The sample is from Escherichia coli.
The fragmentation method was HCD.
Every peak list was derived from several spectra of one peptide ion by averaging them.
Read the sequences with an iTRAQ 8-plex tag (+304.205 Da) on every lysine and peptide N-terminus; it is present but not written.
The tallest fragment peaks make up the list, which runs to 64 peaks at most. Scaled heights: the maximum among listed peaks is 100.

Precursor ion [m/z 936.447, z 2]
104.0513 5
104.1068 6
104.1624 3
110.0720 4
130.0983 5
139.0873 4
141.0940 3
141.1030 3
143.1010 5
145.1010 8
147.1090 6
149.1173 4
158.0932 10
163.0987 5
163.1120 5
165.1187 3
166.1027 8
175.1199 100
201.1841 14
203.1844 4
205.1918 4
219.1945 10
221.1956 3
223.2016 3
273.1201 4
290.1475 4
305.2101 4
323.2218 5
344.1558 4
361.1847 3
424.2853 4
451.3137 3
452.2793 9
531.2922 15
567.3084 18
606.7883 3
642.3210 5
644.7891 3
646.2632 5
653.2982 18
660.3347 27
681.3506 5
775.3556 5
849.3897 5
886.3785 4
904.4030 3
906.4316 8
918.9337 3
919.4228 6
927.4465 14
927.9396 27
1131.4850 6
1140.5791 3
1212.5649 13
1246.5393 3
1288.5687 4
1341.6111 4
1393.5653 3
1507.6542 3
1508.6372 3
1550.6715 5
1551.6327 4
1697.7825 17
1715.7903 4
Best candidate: FDNMREDEGLADR (99%)
Calculated monoisotopic mass: 1870.8786 Da
Explained intensity: 66%
Bond coverage: 10 of 12
From protein: Alkyl hydroperoxide reductase C (ahpC, P0AE08)
Location: 108-120
Annotation:
mz,ion
104.0513,imm M
158.0932,y1-NH3
175.1199,y1
273.1201,y2-NH3
290.1475,y2
305.2101,whole tag
344.1558,y3-NH3
361.1847,y3
424.2853,a1
452.2793,b1
531.2922,y5
567.3084,b2
606.7883,b7++
642.3210,y6-H2O
644.7891,y11-NH3++
653.2982,y11++
660.3347,y6
681.3506,b3
775.3556,y7
849.3897,b12++
904.4030,y8
927.4465,prec-H2O++
927.9396,prec-NH3++
1212.5649,b7
1288.5687,y11-NH3
1341.6111,b8
1697.7825,b12